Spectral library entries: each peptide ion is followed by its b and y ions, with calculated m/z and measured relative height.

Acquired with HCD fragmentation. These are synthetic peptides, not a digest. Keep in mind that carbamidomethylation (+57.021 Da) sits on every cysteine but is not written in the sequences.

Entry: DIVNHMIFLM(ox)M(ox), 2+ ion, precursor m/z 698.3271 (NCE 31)
313.089|999 [y2]
166.053|559 [y1]
823.413|559 [b7]
710.329|509 [b6]
970.482|509 [b8]
579.289|280 [b5]
1083.566|280 [b9]
426.173|260 [y3]
573.241|180 [y4]
229.118|140 [b2]
1230.601|80 [b10]
328.187|40 [b3]
485.744|30 [b8++]
1068.468|30 [y8]
442.230|20 [b4]
542.286|10 [b9++]

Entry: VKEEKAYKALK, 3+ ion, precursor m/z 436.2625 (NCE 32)
604.356|999 [y10++]
147.113|838 [y1]
693.429|612 [y6]
540.308|548 [y9++]
331.234|408 [y3]
622.392|398 [y5]
459.329|279 [y4]
260.197|269 [y2]
411.266|193 [y7++]
950.567|183 [y8]
821.524|172 [y7]
475.787|161 [y8++]
1079.609|140 [y9]
228.171|107 [b2]
357.213|86 [b3]
311.700|75 [y5++]

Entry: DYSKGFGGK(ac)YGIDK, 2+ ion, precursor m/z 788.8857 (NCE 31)
1083.547|999 [y10]
879.457|410 [y8]
606.325|330 [y11++]
649.841|310 [y12++]
262.140|280 [y2]
1026.526|260 [y9]
432.245|230 [y4]
595.309|210 [y5]
279.098|190 [b2]
731.372|160 [y13++]
147.113|130 [y1]
822.436|130 [y7]
1211.642|110 [y11]
1298.674|100 [y12]
366.130|70 [b3]
551.246|70 [b5]
698.314|70 [b6]
1202.548|60 [b11]
1315.632|60 [b12]
1430.659|60 [b13]
375.224|50 [y3]
765.414|50 [y6]
982.463|50 [b9]
1145.526|40 [b10]
491.735|30 [b9++]
494.225|10 [b4]

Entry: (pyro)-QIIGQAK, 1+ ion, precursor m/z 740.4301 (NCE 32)
403.230|999 [y4]
338.207|829 [b3]
523.287|729 [b5]
594.325|669 [b6]
218.150|649 [y2]
516.314|629 [y5]
395.229|509 [b4]
346.208|230 [y3]
147.113|100 [y1]

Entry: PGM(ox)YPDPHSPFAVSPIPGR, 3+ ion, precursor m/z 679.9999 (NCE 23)
681.370|999 [y13++]
677.260|580 [b6]
539.330|95 [y5]
626.362|95 [y6]
499.705|81 [b9++]
750.335|81 [b14++]
787.410|81 [y15++]
1040.589|81 [y10]
520.798|67 [y10++]
706.819|67 [b13++]
657.285|54 [b12++]
302.117|40 [b3]
456.189|40 [b8++]
465.180|40 [b4]
725.430|40 [y7]
998.404|40 [b9]
1127.621|40 [y11]
329.193|27 [y3]
564.314|27 [y11++]
621.766|27 [b11++]
796.468|27 [y8]
868.941|27 [y16++]